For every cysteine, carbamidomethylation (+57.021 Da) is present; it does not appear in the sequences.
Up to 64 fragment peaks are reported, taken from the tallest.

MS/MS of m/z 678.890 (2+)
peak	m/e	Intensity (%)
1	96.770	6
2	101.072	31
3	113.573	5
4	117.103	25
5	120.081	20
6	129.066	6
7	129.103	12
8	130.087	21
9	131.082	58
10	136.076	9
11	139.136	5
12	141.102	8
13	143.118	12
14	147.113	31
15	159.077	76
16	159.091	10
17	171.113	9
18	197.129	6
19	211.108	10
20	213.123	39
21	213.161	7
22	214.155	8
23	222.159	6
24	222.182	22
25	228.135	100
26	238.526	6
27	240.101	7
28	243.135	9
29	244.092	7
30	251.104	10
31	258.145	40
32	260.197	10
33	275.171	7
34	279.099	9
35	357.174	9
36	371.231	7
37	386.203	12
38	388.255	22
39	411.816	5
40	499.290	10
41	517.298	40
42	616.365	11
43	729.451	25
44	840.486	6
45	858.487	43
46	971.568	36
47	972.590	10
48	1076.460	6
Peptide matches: {"SAVQIELVEQLK": 0.99}
Modified residues: none; Theoretical neutral mass: 1355.7660 Da; Cleavages seen: 10 of 11; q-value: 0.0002; From protein: Kinesin-like protein (SMACR_04781, A0A8S9A8R2); Observed mass: 1355.765 Da; Order taken from the database: S1-A2
Ions assigned: y1 at 147.11, y2 at 260.20, y3 at 388.26, y4 at 517.30, y5 at 616.37, y6 at 729.45, y7 at 858.49, y8 at 971.57, b2 at 159.08, b3 at 258.15, b4 at 386.20, b5 at 499.29, b8 at 840.49, y1-18 at 129.10, y1-17 at 130.09, y3-17 at 371.23, a2 at 131.08, int AV-28 at 143.12, int AV at 171.11, int LV at 213.16, int VQ at 228.14, int IE at 243.14, int VEQ at 357.17, imm. Q at 101.07

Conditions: The biological source of the sample is Sordaria macrospora. Recorded for this sample: material: mycelium, biotin affinity-enriched proteins; medium: Biomalt maize medium. Enzyme used for proteolysis: trypsin. Spectra from Q Exactive HF. Processing: isotope clusters collapsed and converted to charge 1; other peaks left as measured.